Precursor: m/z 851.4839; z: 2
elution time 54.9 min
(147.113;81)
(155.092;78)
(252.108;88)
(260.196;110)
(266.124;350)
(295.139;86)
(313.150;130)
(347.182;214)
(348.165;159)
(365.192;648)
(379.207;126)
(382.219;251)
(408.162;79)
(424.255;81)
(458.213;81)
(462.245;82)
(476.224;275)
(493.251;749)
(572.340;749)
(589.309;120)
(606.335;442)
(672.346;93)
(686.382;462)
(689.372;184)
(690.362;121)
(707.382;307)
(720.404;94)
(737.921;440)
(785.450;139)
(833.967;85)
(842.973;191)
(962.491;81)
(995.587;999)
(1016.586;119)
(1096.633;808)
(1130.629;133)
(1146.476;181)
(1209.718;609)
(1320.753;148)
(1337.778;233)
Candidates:
1. LNHQITPLVNPSQIK (confidence 99%)
Elemental formula: C76H128N22O22
Calculated monoisotopic mass: 1700.9574 Da
Intensity explained: 89%
Bond coverage: 10 of 14
Species: Segatella baroniae
Fragment matches: 147.113 = y1, 260.196 = y2, 572.340 = y5, 686.382 = y6, 785.450 = y7, 995.587 = y9, 1096.633 = y10, 1209.718 = y11, 1337.778 = y12, 737.921 = y13^2, 365.192 = b3, 493.251 = b4, 606.335 = b5, 707.382 = b6, 1016.586 = b9, 1130.629 = b10, 1320.753 = y12-17, 347.182 = b3-18, 348.165 = b3-17, 476.224 = b4-17, 589.309 = b5-17, 689.372 = b6-18, 690.362 = b6-17, 842.973 = precursor-17^2, 252.108 = internal NH, 266.124 = internal HQ, 295.139 = internal PSQ-18, 313.150 = internal PSQ, 379.207 = internal HQI, 424.255 = internal PLVN

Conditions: The specimen is from Segatella baroniae B14. enzyme=trypsin. MS/MS on Q Exactive HF, fragmentation by HCD.